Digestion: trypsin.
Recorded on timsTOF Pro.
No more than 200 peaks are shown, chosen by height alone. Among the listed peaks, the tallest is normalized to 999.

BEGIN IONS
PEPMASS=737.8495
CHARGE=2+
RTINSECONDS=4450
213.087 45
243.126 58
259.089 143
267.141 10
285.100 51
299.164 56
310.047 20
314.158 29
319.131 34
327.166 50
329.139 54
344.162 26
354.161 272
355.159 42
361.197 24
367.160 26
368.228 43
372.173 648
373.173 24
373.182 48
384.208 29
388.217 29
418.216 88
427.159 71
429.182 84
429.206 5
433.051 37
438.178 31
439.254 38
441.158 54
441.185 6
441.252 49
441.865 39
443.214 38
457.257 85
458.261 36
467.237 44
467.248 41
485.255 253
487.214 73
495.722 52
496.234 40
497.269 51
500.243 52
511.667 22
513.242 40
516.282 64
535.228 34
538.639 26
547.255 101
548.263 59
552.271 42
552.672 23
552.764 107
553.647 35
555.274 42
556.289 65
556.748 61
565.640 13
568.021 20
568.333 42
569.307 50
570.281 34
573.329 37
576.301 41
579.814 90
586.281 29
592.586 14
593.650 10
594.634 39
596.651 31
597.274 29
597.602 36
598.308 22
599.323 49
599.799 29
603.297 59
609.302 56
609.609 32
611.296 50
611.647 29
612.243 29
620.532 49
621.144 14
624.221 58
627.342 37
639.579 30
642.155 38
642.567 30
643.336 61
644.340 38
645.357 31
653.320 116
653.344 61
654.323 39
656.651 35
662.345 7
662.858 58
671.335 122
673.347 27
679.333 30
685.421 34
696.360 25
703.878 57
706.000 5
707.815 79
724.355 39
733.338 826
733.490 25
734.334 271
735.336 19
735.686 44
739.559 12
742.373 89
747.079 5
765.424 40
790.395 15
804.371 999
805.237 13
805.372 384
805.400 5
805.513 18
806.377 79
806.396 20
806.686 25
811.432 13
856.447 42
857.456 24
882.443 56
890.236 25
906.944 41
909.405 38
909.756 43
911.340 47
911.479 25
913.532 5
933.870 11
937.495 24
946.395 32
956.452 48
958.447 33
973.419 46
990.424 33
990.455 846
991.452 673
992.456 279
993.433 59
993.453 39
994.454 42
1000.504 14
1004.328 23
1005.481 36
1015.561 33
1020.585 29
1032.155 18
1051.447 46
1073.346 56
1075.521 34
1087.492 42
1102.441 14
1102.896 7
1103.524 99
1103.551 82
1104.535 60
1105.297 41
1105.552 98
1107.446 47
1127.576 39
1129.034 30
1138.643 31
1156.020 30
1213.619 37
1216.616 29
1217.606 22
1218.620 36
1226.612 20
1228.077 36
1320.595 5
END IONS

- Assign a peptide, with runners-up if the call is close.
  EELLWAWEGWR
Confidence: very strong, 99%

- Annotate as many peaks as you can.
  {"259.089": "b2", "354.161": "b3-H2O", "361.197": "y2", "372.173": "b3", "373.173": "b3 13C", "418.216": "y3", "467.248": "b4-H2O", "485.255": "b4", "487.214": "y7-NH3++", "495.722": "y7++", "547.255": "y4", "548.263": "y4 13C", "552.271": "y8++", "599.799": "y9-H2O++", "643.336": "a5", "644.340": "a5 13C", "653.320": "b5-H2O", "654.323": "b5-H2O 13C", "671.335": "b5", "724.355": "b6-H2O", "733.338": "y5", "742.373": "b6", "804.371": "y6", "805.372": "y6 13C", "806.377": "y6 13C2", "973.419": "y7-NH3", "990.455": "y7", "991.452": "y7 13C", "992.456": "y7 13C2", "993.453": "y7 13C3", "1103.551": "y8", "1216.616": "y9"}

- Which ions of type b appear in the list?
  b2, b3, b4, b5 and b6.

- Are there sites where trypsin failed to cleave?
  No site was missed.